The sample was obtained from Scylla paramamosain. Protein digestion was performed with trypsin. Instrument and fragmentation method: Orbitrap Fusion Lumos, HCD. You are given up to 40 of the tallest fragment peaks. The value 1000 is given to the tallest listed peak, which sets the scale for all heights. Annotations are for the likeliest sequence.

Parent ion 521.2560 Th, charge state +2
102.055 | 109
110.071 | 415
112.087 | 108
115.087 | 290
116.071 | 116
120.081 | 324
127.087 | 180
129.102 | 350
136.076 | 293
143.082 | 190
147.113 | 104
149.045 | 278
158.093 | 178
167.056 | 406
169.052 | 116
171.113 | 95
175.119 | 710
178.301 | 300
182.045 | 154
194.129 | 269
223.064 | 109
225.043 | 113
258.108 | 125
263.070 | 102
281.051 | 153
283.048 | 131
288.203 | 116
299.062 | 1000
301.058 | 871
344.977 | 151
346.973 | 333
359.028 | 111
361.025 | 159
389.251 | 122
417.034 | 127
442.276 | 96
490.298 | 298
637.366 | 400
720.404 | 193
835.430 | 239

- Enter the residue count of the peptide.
  The peptide has 9 residues.

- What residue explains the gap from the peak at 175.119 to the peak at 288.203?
  Peak-to-peak difference 113.084; matches leucine or isoleucine (L/I), residue mass 113.084.

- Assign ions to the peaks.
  {"175.119": "y1", "288.203": "y2", "389.251": "y3", "490.298": "y4", "637.366": "y5", "143.082": "b2", "258.108": "b3", "158.093": "y1-NH3", "720.404": "y6-CH4SO", "835.430": "y7-CH4SO", "115.087": "a2", "112.087": "immonium R-NH3", "120.081": "immonium F"}

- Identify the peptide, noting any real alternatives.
  - AADM(ox)FTTLR - 99%

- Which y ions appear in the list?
  y1, y2, y3, y4 and y5.